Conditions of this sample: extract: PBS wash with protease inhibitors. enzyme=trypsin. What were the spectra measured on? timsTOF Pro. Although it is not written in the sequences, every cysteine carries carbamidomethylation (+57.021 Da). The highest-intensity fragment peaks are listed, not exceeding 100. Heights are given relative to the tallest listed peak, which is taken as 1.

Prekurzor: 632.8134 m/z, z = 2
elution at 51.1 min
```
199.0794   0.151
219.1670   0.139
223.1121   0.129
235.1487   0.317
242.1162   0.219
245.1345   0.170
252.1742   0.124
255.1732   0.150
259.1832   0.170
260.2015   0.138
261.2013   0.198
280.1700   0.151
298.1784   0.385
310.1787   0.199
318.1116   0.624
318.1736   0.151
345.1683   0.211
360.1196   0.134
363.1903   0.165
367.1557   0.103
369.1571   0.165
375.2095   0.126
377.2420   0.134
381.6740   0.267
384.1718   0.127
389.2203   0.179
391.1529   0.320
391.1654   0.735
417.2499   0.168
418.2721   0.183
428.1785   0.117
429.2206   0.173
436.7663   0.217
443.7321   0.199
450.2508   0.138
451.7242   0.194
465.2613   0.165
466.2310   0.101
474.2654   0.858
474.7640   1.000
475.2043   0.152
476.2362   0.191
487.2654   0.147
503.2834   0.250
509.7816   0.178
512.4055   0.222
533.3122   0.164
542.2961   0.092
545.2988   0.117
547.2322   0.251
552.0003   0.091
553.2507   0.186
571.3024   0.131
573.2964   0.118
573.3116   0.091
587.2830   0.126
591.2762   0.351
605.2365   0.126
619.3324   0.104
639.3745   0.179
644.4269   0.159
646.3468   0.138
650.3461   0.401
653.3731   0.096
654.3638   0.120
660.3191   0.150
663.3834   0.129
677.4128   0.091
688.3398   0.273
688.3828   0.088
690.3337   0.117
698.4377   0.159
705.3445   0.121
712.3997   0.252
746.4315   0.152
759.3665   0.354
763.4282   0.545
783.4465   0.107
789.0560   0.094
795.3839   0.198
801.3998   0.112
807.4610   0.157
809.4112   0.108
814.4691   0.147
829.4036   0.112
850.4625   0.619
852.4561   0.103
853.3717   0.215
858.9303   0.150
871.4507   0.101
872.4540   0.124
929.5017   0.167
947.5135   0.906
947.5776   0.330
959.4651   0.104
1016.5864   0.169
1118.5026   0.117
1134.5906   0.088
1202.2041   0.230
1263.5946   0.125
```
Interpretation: MN(+0.98)APSLFGADIK
How sure: almost certain
Formula: C56H89N13O18S | Intensity explained: 30% | Backbone bonds with an ion: 8 of 11 | Observed mass: 1263.612 Da
Identified fragments: y9 2+ isotope (474.7640), y9 (947.5135), y9 2+ (474.2654), b3 (318.1116), y8 (850.4625), y7 (763.4282), y6 (650.3461), y5 (503.2834), int LFGA (389.2203), y10 2+ (509.7816), y9-H2O (929.5017), y9-H2O 2+ (465.2613), y2 (260.2015), b11 (1118.5026)